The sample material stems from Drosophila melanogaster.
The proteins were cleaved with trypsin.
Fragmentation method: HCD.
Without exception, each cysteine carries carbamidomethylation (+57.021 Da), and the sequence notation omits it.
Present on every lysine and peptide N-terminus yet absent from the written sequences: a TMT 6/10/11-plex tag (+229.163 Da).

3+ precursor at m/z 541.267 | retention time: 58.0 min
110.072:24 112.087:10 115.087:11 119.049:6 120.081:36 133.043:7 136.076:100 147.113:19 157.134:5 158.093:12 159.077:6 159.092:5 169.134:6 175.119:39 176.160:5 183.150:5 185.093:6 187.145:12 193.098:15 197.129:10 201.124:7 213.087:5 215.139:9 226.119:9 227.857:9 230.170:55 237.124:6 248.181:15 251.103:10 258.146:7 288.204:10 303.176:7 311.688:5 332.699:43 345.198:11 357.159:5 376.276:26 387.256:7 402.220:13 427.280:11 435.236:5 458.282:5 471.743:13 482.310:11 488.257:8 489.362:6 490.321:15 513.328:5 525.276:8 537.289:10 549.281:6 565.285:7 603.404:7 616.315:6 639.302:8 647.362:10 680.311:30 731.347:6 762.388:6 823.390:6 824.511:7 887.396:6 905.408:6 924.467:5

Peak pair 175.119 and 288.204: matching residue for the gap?
A difference of 113.085 is observed; it matches leucine or isoleucine (L/I), residue mass 113.084.

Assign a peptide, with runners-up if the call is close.
DGYDYDGYRLR
Match confidence: high

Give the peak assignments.
y1 175.119, y2 288.204, y5++ 332.699, y7++ 471.743, y10++ 639.302, b1 345.198, b2 402.220, b3 565.285, b4 680.311, y1-NH3 158.093, y3-NH3 427.280, y5-NH3 647.362, y6-NH3 762.388, y7-H2O 924.467, a3 537.289, R-NH3 immonium 112.087, Y immonium 136.076, whole tag 230.170